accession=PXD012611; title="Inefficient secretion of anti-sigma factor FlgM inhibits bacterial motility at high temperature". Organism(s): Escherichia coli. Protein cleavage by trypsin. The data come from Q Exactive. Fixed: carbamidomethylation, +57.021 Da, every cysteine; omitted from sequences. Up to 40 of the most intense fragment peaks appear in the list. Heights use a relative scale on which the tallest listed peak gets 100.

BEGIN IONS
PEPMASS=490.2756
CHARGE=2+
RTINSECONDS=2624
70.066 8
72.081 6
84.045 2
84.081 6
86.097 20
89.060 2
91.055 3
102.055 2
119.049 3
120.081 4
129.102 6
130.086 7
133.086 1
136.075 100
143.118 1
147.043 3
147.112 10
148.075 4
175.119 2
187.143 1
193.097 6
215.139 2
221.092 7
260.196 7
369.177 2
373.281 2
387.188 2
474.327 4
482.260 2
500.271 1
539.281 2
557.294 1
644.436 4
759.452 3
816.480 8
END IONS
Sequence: YGDGITLIK
P(correct): 0.99
Could also be: none found
Modifications: none
Monoisotopic mass: 978.5386 Da
Precursor mass error: -2.0 ppm
Bond coverage: 7 of 8
Source protein: Transcriptional regulatory protein RcsB (rcsB, P69409)
Residues: 64-72
Species: Escherichia coli
Precursor neutral mass: 978.537 Da
Order taken from the database: G4-I5
Peak annotations: 136.08 immonium Y; 86.10 immonium L/I; 147.11 y1; 816.48 y8; 260.20 y2; 130.09 y1-NH3; 221.09 b2; 193.10 a2; 129.10 y1-H2O; 84.08 immonium K-NH3; 474.33 y4; 644.44 y6; 215.14 internal IT; 387.19 internal DGIT; 373.28 y3; 187.14 internal IT-CO